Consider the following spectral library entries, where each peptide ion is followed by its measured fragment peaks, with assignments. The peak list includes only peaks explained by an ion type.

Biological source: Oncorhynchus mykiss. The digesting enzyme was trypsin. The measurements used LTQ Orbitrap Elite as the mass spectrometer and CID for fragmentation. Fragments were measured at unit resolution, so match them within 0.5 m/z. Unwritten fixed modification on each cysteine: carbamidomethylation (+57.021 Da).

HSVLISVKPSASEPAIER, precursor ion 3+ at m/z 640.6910
<pre>
  {225.2, 10} [b(2)]
  {306.3, 4} [b(3)-H2O]
  {324.2, 5} [b(3)]
  {437.4, 10} [b(4)]
  {519.8, 8} [y(10)-H2O²⁺]
  {528.9, 64} [y(10)²⁺]
  {532.4, 10} [b(5)-H2O]
  {550.3, 14} [b(5)]
  {585.3, 58} [y(5)]
  {593.1, 22} [y(11)²⁺]
  {619.4, 12} [b(6)-H2O]
  {635.0, 10} [precursor-H2O³⁺]
  {686.2, 22} [y(13)²⁺]
  {714.5, 6} [y(6)]
  {718.5, 55} [b(7)-H2O]
  {719.5, 15} [b(7)-H2O isotope]
  {736.5, 28} [b(7)]
  {737.6, 12} [b(7) isotope]
  {742.6, 19} [y(14)²⁺]
  {799.3, 48} [y(15)²⁺]
  {801.5, 20} [y(7)]
  {802.5, 12} [y(7) isotope]
  {846.5, 16} [b(8)-H2O]
  {848.5, 40} [y(16)²⁺]
  {864.7, 11} [b(17)-H2O²⁺ or b(8)]
  {872.5, 11} [y(8)]
  {892.4, 53} [y(17)²⁺]
  {959.5, 9} [y(9)]
  {960.6, 3} [y(9) isotope]
  {1038.7, 5} [y(10)-H2O]
  {1056.6, 100} [y(10)]
  {1057.7, 41} [y(10) isotope]
</pre>
Probability: 0.99

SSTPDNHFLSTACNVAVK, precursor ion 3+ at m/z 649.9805
<pre>
  {530.5, 3} [y(5)]
  {558.5, 7} [y(15)³⁺]
  {574.3, 7} [a(6)]
  {586.2, 100} [y(16)-H2O³⁺ or b(11)-NH3²⁺]
  {621.0, 12} [b(12)-H2O²⁺ or y(17)³⁺]
  {630.0, 8} [b(12)²⁺]
  {690.4, 16} [y(6)]
  {691.5, 3} [y(6) isotope]
  {761.4, 6} [y(7)]
  {837.2, 52} [y(15)²⁺]
  {887.8, 13} [y(16)²⁺]
  {892.4, 3} [b(17)-H2O²⁺]
  {901.4, 9} [b(17)²⁺]
  {949.6, 6} [y(9)]
</pre>
Probability: 0.99

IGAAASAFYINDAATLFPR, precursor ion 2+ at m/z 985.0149
<pre>
  {419.3, 100} [y(3)]
  {420.4, 22} [y(3) isotope]
  {532.5, 12} [y(4)]
  {633.4, 45} [y(5)]
  {671.4, 9} [b(8)-H2O]
  {704.7, 11} [y(6)]
  {775.5, 18} [y(7)]
  {776.5, 9} [y(7) isotope]
  {834.4, 10} [b(9)-H2O]
  {947.5, 15} [b(10)-H2O]
  {965.6, 26} [b(10)]
  {966.7, 8} [b(10) isotope]
  {1004.5, 52} [y(9)]
  {1005.6, 21} [y(9) isotope]
  {1117.7, 36} [y(10)]
  {1194.6, 16} [b(12)]
  {1247.7, 7} [b(13)-H2O]
  {1280.7, 54} [y(11)]
  {1319.6, 13} [b(14)-NH3]
  {1336.6, 29} [b(14)]
  {1337.5, 17} [b(14) isotope]
  {1419.6, 12} [b(15)-H2O]
  {1427.9, 37} [y(12)]
  {1429.0, 13} [y(12) isotope]
  {1585.7, 13} [y(14)]
  {1679.8, 27} [b(17)-H2O]
  {1697.7, 93} [b(17)]
  {1698.8, 32} [b(17) isotope]
</pre>
Probability: 0.99

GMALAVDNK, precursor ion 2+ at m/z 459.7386
<pre>
  {161.1, 6} [a(2)]
  {189.1, 12} [b(2)]
  {260.1, 13} [b(3)]
  {345.2, 12} [a(4)]
  {355.3, 2} [b(4)-H2O]
  {359.1, 10} [y(3)-NH3]
  {365.8, 6} [y(7)²⁺]
  {373.2, 19} [b(4)]
  {376.2, 35} [y(3)]
  {444.2, 42} [b(5)]
  {445.4, 3} [b(5) isotope]
  {450.7, 46} [precursor-H2O²⁺]
  {475.4, 38} [y(4)]
  {476.3, 2} [y(4) isotope]
  {515.3, 2} [a(6)]
  {525.4, 4} [b(6)-H2O]
  {543.3, 43} [b(6)]
  {544.3, 2} [b(6) isotope]
  {546.3, 100} [y(5)]
  {547.4, 5} [y(5) isotope]
  {658.4, 15} [b(7)]
  {659.5, 39} [y(6)]
  {660.6, 2} [y(6) isotope]
  {730.4, 59} [y(7)]
  {731.5, 4} [y(7) isotope]
  {772.5, 3} [b(8)]
</pre>
Probability: 0.99

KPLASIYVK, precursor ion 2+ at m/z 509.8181
<pre>
  {226.2, 2} [b(2)]
  {246.3, 1} [y(2)]
  {321.3, 2} [b(3)-H2O]
  {409.4, 1} [y(3)]
  {446.0, 24} [y(8)²⁺]
  {501.2, 100} [precursor-H2O²⁺]
  {609.5, 3} [y(5)]
  {610.5, 2} [b(6)]
  {680.5, 9} [y(6)]
  {681.5, 4} [y(6) isotope]
  {773.6, 2} [b(7)]
  {793.6, 10} [y(7)]
  {794.7, 3} [y(7) isotope]
  {872.6, 9} [b(8)]
  {890.5, 40} [y(8)]
  {891.6, 14} [y(8) isotope]
</pre>
Probability: 0.99